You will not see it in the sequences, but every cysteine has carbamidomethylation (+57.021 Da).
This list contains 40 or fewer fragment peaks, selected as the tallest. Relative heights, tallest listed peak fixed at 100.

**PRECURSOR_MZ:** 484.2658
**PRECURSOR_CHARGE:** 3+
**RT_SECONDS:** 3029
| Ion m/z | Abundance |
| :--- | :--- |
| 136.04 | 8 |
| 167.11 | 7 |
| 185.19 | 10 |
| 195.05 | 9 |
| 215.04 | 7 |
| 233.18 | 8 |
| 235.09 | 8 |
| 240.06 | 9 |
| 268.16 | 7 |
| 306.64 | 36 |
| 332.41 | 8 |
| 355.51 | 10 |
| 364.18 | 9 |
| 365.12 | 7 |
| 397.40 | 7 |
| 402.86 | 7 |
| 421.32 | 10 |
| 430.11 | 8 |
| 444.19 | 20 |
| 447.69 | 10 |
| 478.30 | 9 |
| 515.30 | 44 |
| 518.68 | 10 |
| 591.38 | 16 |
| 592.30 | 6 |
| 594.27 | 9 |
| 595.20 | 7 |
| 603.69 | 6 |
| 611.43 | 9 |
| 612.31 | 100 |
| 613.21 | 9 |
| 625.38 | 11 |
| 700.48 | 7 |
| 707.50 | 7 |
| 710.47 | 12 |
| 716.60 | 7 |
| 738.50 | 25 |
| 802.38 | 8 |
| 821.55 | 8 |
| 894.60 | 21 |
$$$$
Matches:
1. ILHGLGFTPAMQR(+10) [0.99]
Modified residues: a heavy SILAC label on R13
Molecular formula: C59[13C]6H105N15[15N]4O16S
Calculated mass: 1449.7790 Da
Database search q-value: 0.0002
From protein: ATP-binding cassette sub-family F member 2 (ABCF2, Q9UG63)
Organism: Homo sapiens
Order not shown by the fragments: I1-H3, L5-G6, M11-Q12
Annotation: 167.11 y1-H2O; 185.19 y1; 306.64 y5++; 364.18 b3; 421.32 b4; 444.19 y3; 478.30 prec-H2O+++; 515.30 y4; 591.38 b6; 592.30 b6 isotope; 594.27 y5-H2O; 612.31 y5; 613.21 y5 isotope; 738.50 b7; 821.55 b8-H2O

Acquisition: Species sampled: Homo sapiens. Conditions of this sample: strain: HEK293 Flp-In T-REx; material: whole cell lysate; medium: SILAC DMEM high glucose with 10% dialyzed FBS; time: 72 h after siRNA transfection; silac mix: TRABD siRNA versus non-targeting siRNA. Digestion was done with trypsin. For these measurements the instrument was Orbitrap Ascend and fragmentation was done by HCD. Low-resolution MS/MS; allow 0.5 m/z on fragment masses.